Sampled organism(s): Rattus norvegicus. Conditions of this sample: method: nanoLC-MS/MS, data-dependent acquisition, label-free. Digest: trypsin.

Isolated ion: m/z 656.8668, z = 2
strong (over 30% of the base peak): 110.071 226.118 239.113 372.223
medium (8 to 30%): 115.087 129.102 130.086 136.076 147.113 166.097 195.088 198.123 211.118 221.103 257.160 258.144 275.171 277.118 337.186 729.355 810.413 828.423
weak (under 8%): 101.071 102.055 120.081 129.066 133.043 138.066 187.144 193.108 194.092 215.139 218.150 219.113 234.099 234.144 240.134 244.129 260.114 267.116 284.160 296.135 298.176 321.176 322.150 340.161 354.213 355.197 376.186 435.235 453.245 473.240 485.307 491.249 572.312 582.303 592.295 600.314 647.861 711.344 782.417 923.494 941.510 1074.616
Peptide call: HTTIFEVLPQK
Certainty: confident, 99%
Other contenders: none in contention
PTMs: none; Formula: C61H97N15O17; Explained intensity: 78%; Backbone bonds with an ion: 9 of 10; Stretches of unproven order: H1-T2
Fragment annotation: y(1) = 147.113, y(2) = 275.171, y(3) = 372.223, y(4) = 485.307, y(9) = 1074.616, b(2) = 239.113, b(3) = 340.161, b(4) = 453.245, b(5) = 600.314, b(6) = 729.355, b(7) = 828.423, b(8) = 941.510, y(1)-H2O = 129.102, y(1)-NH3 = 130.086, y(2)-H2O = 257.160, y(2)-NH3 = 258.144, y(3)-H2O = 354.213, y(3)-NH3 = 355.197, b(2)-H2O = 221.103, b(3)-H2O = 322.150, b(4)-H2O = 435.235, b(5)-H2O = 582.303, b(6)-H2O = 711.344, b(7)-H2O = 810.413, b(8)-H2O = 923.494, a(2) = 211.118, precursor-H2O^2 = 647.861, internal TI-CO = 187.144, internal PQ-CO = 198.123, internal TI = 215.139, internal PQ = 226.118, internal FE = 277.118, internal FEV = 376.186, internal TIFE = 491.249, Imm-Q = 101.071, Imm-E = 102.055, Imm-H = 110.071, Imm-F = 120.081